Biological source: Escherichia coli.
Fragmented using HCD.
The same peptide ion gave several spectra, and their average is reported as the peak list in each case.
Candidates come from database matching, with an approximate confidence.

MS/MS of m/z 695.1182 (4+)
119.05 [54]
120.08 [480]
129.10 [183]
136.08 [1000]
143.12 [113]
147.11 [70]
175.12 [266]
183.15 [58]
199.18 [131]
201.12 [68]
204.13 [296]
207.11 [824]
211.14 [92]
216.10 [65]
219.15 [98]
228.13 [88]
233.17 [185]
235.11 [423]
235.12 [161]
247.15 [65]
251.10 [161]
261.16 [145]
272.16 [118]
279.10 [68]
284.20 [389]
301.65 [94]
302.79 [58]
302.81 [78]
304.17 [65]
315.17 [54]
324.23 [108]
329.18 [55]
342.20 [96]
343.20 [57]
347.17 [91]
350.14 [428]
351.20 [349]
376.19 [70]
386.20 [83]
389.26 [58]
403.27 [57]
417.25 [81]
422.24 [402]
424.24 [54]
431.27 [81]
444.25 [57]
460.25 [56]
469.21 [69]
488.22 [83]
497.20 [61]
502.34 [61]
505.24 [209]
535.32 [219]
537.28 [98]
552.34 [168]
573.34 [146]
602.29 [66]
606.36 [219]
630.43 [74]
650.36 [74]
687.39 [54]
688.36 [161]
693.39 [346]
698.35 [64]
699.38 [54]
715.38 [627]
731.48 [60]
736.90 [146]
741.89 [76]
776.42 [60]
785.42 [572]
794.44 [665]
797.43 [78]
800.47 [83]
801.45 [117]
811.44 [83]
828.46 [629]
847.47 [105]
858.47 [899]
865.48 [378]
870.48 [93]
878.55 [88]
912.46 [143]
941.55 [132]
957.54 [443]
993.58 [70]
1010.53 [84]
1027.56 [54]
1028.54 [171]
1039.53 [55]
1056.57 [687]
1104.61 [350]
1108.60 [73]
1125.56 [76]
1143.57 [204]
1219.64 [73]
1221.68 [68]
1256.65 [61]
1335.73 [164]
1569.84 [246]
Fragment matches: 120.08 (immonium F) | 175.12 (y1) | 207.11 (a2) | 235.11 (b2) | 272.16 (int(TVA)) | 342.20 (int(ILN(+0.98))) | 350.14 (b3) | 376.19 (int(DFI)) | 431.27 (y7-NH3 2+) | 469.21 (a4) | 497.20 (b4) | 630.43 (y5) | 731.48 (y6) | 736.90 (y12 2+) | 776.42 (y13-H2O 2+) | 785.42 (y13 2+) | 870.48 (y15 2+) | 878.55 (y7) | 993.58 (y8) | 1108.60 (y9) | 1221.68 (y10) | 1335.73 (y11) | 1569.84 (y13)
Possible sequences: {"SFDFILN(+0.98)TVAVPHNLDDFTTLLKR": "high, 99%"}
Formula: C128H197N31O38 | Theoretical neutral mass: 2776.4436 Da | Bond coverage: 14 of 23 | Order not fixed by the main ion series: S1-F2, I5-V9, A10-V11, T20-K23